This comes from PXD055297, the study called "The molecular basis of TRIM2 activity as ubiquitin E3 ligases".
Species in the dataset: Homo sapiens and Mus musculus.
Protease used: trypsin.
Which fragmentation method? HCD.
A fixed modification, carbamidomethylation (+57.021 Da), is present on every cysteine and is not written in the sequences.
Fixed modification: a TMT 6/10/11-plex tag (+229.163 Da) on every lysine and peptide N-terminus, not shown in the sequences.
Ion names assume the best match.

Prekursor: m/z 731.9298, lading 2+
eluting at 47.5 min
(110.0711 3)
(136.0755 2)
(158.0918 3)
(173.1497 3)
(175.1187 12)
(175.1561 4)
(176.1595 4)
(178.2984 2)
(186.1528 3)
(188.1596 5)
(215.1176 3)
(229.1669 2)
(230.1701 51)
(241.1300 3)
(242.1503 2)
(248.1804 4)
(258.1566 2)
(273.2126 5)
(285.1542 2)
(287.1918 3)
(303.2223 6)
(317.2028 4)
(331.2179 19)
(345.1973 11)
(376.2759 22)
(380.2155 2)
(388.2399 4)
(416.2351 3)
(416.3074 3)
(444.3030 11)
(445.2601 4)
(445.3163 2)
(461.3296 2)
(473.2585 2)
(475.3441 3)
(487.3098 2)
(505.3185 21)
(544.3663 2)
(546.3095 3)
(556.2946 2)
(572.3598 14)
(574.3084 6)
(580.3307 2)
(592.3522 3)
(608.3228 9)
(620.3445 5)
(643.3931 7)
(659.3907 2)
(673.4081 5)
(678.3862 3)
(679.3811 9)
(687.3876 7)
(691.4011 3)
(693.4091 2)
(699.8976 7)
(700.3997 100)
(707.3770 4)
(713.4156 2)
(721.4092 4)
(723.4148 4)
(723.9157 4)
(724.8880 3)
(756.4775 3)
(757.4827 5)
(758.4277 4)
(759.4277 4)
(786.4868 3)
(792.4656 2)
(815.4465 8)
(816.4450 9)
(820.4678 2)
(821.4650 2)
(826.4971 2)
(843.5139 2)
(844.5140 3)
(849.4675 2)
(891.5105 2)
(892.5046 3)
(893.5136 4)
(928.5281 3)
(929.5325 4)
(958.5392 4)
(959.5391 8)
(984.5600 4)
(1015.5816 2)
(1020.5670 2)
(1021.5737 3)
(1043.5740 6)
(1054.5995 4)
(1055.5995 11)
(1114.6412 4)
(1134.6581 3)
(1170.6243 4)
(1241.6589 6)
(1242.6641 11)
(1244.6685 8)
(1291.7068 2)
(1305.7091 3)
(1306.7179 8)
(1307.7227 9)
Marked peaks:
mz,ion
376.2759,y1 +K
505.3185,y2 +E
620.3445,y3 +N(deam)
707.3770,y4 +S
820.4678,y5 +L
331.2179,b1 +T
444.3030,b2 +L
572.3598,b3 +Q
643.3931,b4 +A
756.4775,b5 +L
843.5139,b6 +S
958.5392,b7 +N(deam)
487.3098,y2-H2O
303.2223,a1
416.3074,a2
544.3663,a3
723.4148,p-NH3++
230.1701,tag ion
723.9157,p-NH3++ iso1
Sequence: TLQALSN(deam)EK
P(correct): 99%
Calculated monoisotopic mass: 1461.8445 Da; Neutral mass: 1461.845 Da; Residues whose order the peaks leave open: none